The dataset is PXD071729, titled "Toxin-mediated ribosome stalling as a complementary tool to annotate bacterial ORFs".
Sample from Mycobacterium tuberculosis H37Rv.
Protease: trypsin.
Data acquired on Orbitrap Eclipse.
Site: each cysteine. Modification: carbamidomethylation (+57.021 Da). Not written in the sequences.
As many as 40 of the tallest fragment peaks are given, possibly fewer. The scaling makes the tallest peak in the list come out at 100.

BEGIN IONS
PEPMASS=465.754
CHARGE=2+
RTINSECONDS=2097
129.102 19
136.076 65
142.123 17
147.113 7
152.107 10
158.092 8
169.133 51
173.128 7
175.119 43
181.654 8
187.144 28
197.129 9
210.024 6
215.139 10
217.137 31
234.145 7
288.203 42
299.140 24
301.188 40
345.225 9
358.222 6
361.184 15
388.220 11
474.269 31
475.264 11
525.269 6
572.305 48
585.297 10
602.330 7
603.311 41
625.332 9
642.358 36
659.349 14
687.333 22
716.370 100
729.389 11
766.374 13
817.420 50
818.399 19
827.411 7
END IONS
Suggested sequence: LTGGQLADR (confidence 99%)
Modified residues: none
Chemical formula: C38H67N13O14
Intensity explained: 36%
Source protein: Medium/long-chain-fatty-acid--CoA ligase FadD8 (fadD8, O06417)
Species: Mycobacterium tuberculosis
Neutral mass: 929.493 Da
Assigned peaks:
158.09  y(1)-17
175.12  y(1)
187.14  a(2)
197.13  b(2)-18
215.14  b(2)
361.18  y(3)
474.27  y(4)
585.30  y(5)-17
602.33  y(5)
659.35  y(6)
716.37  y(7)
817.42  y(8)